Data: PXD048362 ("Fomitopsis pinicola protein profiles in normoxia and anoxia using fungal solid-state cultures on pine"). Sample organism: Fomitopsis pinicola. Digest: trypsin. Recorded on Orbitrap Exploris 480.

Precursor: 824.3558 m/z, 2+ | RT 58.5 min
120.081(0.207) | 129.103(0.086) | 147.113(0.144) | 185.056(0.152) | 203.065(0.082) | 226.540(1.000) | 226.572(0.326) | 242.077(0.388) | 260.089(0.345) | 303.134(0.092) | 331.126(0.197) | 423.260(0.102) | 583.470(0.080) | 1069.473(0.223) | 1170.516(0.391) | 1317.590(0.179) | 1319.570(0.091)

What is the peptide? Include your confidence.
DSGAFTSDEADEYIK
Certainty: 99%
Other candidates: none in contention

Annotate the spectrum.
147.113 = y1; 423.260 = y3; 1069.473 = y9; 1170.516 = y10; 1317.590 = y11; 203.065 = b2; 260.089 = b3; 331.126 = b4; 129.103 = y1-18; 185.056 = b2-18; 242.077 = b3-18; 120.081 = F immonium

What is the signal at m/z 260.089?
The ion b3 accounts for m/z 260.089: the first 3 residues (DSG), charge 1+.